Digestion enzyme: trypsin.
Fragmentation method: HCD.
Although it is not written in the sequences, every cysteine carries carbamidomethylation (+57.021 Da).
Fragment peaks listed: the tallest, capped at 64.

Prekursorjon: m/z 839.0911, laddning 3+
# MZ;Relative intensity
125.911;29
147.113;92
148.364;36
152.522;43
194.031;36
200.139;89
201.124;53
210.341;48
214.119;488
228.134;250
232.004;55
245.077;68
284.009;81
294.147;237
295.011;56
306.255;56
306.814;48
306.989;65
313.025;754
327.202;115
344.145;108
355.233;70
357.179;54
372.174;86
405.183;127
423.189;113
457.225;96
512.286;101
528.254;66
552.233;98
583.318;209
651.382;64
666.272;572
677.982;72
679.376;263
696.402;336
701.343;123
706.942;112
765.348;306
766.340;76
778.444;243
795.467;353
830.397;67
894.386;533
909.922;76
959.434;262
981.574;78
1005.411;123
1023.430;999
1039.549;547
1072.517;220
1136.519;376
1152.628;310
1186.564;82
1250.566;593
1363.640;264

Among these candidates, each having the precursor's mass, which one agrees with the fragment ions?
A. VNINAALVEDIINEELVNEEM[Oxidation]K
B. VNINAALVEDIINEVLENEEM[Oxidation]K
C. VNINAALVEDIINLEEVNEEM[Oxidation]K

The answer is VNINAALVEDIINLEEVNEEM[Oxidation]K, option C.

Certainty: 0.99
Ions assigned:
ion	m/z
y1	147.113
y2	294.147
y3	423.189
y4	552.233
y5	666.272
y6	765.348
y7	894.386
y8	1023.430
y9	1136.519
y10	1250.566
y11	1363.640
b2	214.119
b3	327.202
b5	512.286
b6	583.318
b7	696.402
b8	795.467
b10	1039.549
b11	1152.628
y3-H2O	405.183
y6-CH4SO	701.343
y8-CH4SO	959.434
y8-H2O	1005.411
y9-CH4SO	1072.517
y10-CH4SO	1186.564
b7-NH3	679.376
b8-NH3	778.444
internal NI-CO	200.139
internal NI	228.134
internal ED	245.077
internal VED	344.145
internal AALV	355.233
internal NLE	357.179
internal LEE	372.174